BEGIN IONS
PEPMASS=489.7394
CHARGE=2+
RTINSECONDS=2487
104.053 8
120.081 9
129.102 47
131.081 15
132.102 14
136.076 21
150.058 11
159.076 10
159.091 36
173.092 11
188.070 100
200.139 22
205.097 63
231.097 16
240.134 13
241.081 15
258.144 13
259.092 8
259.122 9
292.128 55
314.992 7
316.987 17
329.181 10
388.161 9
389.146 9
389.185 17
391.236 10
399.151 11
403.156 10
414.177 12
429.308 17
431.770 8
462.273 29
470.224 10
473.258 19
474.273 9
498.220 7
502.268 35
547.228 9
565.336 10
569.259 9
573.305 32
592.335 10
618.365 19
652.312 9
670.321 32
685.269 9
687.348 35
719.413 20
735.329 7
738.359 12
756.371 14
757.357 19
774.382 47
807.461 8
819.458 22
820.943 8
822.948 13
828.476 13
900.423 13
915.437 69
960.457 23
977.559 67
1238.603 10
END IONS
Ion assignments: y1 +W = 205.097, y2 +S = 292.128, b2 +KE = 258.144, b3 +M = 389.185, b4 +L = 502.268, b5 +A = 573.305, b6 +N = 687.348, b7 +S = 774.382, y3-H2O = 388.161, y3-NH3 = 389.146, b2-H2O = 240.134, b6-NH3 = 670.321, b7-H2O = 756.371, b7-NH3 = 757.357, a4 = 474.273, imm M = 104.053, imm W = 159.091
ID: KEMLANSW
Assignment confidence: 0.99
Mods: none; Elemental formula: C43H67N11O13S; Theoretical neutral mass: 977.4641 Da; Intensity explained: 35%; Bonds covered: 6 of 7; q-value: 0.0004; From protein: Kelch domain-containing protein 2 (KLHDC2, Q9Y2U9); Location: 376-383; Organism: Homo sapiens; Order not fixed by the main ion series: K1-E2

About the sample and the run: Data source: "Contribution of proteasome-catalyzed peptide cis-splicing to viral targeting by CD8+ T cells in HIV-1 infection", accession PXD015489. The sample was obtained from Homo sapiens. Sample conditions: strain: C8166; material: T cell line cells; treatment: HIV-1 IIIB infection; extract: HLA class I-bound peptides (W6/32 immunoprecipitation). The peptides were analyzed without enzymatic digestion. The measurements were made on Orbitrap Fusion Lumos.